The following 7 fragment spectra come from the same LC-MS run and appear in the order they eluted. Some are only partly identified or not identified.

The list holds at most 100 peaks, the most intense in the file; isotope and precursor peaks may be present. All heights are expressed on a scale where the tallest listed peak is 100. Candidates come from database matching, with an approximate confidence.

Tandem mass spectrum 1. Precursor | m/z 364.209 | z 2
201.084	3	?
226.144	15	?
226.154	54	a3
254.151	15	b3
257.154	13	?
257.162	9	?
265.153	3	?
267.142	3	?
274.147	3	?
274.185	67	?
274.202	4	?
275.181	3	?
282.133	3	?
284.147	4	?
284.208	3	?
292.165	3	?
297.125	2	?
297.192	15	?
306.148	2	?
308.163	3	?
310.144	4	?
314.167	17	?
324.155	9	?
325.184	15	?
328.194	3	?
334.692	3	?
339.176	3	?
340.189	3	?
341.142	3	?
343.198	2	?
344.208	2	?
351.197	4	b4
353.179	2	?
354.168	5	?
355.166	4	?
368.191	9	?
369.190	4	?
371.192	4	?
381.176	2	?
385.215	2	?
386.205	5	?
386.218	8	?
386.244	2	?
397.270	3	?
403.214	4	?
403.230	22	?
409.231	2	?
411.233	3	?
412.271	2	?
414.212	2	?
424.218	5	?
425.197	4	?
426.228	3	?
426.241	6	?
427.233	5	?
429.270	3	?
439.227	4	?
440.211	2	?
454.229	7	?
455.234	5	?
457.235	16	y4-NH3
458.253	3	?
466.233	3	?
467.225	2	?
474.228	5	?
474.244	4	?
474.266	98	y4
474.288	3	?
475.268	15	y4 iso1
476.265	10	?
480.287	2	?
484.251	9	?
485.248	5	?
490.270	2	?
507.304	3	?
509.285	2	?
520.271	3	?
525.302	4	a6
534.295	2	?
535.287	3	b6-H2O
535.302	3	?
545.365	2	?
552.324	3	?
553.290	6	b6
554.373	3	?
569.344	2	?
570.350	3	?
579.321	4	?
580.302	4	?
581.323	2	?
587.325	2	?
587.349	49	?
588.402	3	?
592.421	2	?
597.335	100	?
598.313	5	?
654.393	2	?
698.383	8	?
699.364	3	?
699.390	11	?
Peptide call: PVGPTTR (tentative, 55%); else LT(-h2o)GADLR (doubtful, 5%)

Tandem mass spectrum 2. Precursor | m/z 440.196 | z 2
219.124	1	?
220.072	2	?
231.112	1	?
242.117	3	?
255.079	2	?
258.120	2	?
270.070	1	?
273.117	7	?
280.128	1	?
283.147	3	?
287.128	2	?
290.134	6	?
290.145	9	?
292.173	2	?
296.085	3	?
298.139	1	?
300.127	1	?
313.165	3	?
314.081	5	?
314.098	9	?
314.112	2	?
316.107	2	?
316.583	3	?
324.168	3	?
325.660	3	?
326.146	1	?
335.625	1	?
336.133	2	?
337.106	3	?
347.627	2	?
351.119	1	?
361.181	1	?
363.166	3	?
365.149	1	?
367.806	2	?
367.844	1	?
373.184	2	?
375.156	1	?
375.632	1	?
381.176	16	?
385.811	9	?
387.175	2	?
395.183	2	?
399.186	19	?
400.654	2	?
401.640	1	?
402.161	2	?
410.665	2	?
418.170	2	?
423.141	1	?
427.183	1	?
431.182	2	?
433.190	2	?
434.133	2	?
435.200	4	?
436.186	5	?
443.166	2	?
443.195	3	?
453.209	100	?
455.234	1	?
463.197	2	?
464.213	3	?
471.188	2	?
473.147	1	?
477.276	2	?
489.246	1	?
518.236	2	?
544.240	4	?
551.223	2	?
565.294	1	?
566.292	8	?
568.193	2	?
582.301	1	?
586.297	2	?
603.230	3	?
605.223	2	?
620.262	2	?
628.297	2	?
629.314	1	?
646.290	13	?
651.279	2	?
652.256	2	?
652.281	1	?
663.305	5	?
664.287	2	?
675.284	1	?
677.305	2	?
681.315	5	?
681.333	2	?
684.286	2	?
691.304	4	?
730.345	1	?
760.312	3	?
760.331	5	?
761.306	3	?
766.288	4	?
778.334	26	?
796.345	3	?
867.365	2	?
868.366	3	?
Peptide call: no confident match

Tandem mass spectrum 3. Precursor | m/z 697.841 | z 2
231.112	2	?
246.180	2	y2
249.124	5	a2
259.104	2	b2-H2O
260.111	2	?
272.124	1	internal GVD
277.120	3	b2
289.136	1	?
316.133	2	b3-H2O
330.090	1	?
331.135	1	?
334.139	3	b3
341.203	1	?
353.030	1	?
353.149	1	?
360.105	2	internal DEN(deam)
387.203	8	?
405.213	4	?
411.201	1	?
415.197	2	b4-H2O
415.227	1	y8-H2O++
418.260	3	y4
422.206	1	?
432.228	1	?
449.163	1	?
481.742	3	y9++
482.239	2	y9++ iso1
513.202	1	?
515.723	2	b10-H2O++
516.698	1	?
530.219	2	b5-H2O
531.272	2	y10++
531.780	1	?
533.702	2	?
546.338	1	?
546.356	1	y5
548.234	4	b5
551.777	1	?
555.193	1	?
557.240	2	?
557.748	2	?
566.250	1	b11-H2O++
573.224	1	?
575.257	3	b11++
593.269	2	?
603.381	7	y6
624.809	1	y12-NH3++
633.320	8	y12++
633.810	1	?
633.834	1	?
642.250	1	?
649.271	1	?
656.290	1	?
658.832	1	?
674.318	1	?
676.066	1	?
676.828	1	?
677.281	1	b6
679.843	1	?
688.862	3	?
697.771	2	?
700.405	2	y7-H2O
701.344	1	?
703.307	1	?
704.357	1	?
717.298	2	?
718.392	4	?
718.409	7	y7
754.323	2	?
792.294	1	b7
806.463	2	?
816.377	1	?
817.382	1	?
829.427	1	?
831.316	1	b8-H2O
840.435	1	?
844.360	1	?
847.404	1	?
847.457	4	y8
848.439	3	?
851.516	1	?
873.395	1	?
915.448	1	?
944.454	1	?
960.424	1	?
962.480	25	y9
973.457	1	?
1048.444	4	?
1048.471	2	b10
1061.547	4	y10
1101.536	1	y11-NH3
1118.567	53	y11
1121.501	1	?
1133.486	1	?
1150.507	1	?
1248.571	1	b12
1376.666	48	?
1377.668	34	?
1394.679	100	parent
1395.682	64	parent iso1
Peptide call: EFGVDEN(deam)GKATVK (confident, 99%)
Formula: C60H95N15O23; Calculated monoisotopic mass: 1393.6725 Da; Share of listed intensity explained: 65%

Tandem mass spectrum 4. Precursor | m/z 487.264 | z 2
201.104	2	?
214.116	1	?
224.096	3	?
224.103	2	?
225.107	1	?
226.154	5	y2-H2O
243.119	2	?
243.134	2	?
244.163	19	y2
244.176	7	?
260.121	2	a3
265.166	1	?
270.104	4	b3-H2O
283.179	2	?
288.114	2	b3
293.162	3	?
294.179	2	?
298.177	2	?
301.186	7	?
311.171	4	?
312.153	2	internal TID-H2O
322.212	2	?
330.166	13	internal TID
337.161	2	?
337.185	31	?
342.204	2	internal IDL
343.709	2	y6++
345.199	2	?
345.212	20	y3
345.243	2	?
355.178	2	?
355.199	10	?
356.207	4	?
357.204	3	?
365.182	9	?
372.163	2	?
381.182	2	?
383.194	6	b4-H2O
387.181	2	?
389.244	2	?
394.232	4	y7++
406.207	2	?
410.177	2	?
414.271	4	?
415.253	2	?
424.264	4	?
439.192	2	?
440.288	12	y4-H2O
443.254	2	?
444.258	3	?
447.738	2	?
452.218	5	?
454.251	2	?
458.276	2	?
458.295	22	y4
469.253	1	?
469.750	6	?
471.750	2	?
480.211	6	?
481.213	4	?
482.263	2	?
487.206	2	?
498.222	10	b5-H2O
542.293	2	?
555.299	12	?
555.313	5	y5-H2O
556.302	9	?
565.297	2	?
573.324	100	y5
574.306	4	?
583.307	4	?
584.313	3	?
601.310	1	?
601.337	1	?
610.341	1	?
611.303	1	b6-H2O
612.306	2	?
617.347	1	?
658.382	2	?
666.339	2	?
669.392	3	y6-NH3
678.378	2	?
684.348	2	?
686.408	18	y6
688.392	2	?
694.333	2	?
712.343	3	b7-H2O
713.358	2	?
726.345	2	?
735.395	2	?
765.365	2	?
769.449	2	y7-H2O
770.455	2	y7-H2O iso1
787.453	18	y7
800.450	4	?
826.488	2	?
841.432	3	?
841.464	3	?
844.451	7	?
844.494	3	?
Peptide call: EGTIDLTPK (confident, 99%)
Formula: C42H72N10O16; Calculated monoisotopic mass: 972.5128 Da; Share of listed intensity explained: 53%

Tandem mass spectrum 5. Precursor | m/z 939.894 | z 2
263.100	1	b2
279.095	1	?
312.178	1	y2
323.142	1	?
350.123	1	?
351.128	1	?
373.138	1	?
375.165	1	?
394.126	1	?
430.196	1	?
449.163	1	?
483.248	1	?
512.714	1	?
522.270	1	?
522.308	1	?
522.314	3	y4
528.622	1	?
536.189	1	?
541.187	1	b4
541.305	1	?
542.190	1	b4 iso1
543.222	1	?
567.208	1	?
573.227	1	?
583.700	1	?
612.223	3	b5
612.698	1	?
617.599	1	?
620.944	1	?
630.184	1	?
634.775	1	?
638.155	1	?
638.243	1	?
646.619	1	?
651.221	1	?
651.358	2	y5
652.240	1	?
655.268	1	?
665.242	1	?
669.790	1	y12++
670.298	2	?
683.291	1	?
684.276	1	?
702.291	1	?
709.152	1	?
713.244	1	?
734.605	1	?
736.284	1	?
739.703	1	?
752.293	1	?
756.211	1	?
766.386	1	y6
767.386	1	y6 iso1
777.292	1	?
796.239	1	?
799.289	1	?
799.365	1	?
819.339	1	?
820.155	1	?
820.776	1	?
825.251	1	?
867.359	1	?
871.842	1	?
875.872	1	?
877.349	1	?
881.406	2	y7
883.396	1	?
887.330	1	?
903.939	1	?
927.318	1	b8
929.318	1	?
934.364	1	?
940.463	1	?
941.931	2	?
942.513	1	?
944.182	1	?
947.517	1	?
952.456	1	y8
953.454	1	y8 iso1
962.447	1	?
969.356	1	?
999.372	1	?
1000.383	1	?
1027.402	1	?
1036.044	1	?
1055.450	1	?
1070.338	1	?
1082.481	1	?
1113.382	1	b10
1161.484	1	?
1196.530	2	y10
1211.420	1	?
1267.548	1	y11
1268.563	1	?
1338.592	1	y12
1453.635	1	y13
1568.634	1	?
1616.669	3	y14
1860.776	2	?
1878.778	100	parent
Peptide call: FDYDAADEADDEPLHR (fairly confident, 90%)
Formula: C80H111N21O32; Calculated monoisotopic mass: 1877.7704 Da; Share of listed intensity explained: 71%

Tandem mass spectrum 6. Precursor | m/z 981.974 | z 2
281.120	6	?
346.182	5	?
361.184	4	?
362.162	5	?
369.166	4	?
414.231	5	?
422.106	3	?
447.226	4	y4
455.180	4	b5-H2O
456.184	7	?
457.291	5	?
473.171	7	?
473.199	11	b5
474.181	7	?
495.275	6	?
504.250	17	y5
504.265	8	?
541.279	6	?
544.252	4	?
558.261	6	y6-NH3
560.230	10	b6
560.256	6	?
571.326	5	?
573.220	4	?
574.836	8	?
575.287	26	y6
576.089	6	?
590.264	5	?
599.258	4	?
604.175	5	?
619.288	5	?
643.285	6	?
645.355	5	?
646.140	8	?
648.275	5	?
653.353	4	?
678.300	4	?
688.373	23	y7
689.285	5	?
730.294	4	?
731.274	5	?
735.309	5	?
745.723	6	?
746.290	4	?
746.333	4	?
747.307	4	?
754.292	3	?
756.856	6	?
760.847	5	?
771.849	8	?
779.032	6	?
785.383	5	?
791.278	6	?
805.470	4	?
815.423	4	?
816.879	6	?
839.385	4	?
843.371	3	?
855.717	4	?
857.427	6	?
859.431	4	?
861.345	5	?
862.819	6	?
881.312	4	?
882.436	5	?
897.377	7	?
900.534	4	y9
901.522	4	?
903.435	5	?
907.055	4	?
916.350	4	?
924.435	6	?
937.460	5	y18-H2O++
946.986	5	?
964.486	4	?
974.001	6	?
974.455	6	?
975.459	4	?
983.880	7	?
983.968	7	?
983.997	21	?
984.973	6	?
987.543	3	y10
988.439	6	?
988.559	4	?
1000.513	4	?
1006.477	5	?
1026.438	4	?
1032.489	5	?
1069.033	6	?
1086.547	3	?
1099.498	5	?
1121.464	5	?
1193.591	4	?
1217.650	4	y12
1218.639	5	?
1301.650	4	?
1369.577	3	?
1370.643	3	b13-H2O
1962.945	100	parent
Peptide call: ASADQSWTESVLLAGQSGR (confident, 99%)
Formula: C82H131N25O31; Calculated monoisotopic mass: 1961.9443 Da; Share of listed intensity explained: 33%

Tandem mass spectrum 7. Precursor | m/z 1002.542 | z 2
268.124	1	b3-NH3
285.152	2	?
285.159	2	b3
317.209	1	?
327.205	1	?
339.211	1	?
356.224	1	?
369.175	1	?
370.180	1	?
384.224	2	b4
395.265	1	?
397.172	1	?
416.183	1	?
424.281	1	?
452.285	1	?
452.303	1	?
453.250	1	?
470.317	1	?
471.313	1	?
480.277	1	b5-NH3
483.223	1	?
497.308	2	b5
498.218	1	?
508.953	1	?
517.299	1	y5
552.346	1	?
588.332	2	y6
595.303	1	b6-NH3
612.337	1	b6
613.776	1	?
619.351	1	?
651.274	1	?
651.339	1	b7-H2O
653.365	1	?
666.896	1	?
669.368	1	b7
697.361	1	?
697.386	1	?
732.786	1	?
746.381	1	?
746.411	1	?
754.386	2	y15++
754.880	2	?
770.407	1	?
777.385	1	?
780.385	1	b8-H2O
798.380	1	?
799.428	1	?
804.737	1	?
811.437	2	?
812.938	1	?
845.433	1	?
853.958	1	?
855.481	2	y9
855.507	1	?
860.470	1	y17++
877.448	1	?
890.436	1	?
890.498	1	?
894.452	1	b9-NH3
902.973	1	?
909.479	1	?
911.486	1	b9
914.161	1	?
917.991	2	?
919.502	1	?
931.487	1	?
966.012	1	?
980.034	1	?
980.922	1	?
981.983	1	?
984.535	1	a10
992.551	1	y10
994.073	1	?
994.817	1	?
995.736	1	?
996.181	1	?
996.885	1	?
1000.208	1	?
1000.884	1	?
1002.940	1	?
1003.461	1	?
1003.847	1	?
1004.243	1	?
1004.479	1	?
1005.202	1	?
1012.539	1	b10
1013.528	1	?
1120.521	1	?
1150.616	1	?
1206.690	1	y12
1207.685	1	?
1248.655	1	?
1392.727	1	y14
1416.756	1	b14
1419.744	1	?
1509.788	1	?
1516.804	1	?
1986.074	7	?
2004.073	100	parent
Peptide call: GLNVLN(deam)GELTHPAVAEALGK (fairly confident, 90%)
Formula: C88H146N24O29; Calculated monoisotopic mass: 2003.0688 Da; Share of listed intensity explained: 74%

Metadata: Sample: Caulobacter vibrioides NA1000. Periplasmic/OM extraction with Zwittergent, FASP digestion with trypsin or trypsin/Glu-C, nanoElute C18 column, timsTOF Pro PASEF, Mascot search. Sample details: strain: NA1000; medium: PYE. Digested with trypsin. Instrument for these spectra: timsTOF Pro.